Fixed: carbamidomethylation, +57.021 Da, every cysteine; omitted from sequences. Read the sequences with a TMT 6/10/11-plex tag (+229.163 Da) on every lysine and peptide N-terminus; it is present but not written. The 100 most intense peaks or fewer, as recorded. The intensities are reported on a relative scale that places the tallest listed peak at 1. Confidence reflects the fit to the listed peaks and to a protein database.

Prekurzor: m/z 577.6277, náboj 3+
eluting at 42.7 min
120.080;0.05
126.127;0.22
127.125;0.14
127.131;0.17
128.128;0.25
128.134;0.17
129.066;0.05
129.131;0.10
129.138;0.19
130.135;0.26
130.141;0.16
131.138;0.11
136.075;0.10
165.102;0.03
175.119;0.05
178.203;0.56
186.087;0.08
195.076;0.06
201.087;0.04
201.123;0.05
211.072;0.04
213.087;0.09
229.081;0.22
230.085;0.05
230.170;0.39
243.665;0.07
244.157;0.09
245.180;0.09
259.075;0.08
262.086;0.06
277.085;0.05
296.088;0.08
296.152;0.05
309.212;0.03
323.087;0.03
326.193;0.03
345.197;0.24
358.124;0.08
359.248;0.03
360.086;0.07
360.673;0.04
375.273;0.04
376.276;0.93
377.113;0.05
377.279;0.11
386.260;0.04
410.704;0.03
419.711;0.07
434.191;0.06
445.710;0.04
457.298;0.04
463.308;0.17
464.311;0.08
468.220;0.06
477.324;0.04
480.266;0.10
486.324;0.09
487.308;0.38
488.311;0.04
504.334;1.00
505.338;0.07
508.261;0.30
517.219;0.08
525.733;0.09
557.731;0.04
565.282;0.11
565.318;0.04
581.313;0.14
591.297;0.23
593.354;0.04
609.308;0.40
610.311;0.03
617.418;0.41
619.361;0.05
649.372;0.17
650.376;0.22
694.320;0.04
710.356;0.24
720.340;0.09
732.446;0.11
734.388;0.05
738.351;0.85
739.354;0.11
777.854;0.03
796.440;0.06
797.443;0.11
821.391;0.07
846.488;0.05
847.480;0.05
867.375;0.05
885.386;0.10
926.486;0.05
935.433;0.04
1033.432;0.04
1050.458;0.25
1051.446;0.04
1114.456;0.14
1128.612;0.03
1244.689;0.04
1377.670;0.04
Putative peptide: DYTEM[Oxidation]NDLQK [confident, 99%]
Chemical formula: C68[13C]8H121N15[15N]2O26S
Calculated monoisotopic mass: 1729.8598 Da
Explained intensity: 70%
Bonds covered: 9 of 9
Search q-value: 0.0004
Source protein: Glutathione peroxidase 1 (Gpx1, P11352)
Residues: 53-62
Order taken from the database: none
Identified fragments: 126.127 reporter | 127.125 reporter | 127.131 reporter | 128.128 reporter | 128.134 reporter | 129.131 reporter | 129.138 reporter | 130.135 reporter | 130.141 reporter | 131.138 reporter | 136.075 imm Y | 230.170 cleaved tag | 244.157 y2-NH3++ | 259.075 internal EM[Oxidation]-H2O | 262.086 internal M[Oxidation]N | 277.085 internal EM[Oxidation] | 309.212 y3++ | 345.197 b1 | 359.248 y1-NH3 | 376.276 y1 | 377.113 internal M[Oxidation]ND | 377.279 y1 iso1 | 480.266 a2 | 486.324 y2-H2O | 487.308 y2-NH3 | 488.311 y2-NH3 iso1 | 504.334 y2 | 505.338 y2 iso1 | 508.261 b2 | 581.313 a3 | 591.297 b3-H2O | 609.308 b3 | 610.311 b3 iso1 | 617.418 y3 | 710.356 a4 | 720.340 b4-H2O | 732.446 y4 | 738.351 b4 | 739.354 b4 iso1 | 821.391 b5-CH4SO | 846.488 y5 | 867.375 b5-H2O | 885.386 b5 | 935.433 b6-CH4SO | 1050.458 b7-CH4SO | 1114.456 b7

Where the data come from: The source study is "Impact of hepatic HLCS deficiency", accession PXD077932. Organism of origin: Mus musculus. Sample conditions: run type: fraction series; material: liver; genotype: Hlcs floxed; time: 24 h fasted; tmt mix: eGFP-injected control and iCre-injected Hlcs liver knockout; fraction: 21. Enzymatic digestion was performed using trypsin. MS2 spectra: HCD, acquired on Orbitrap Fusion Lumos.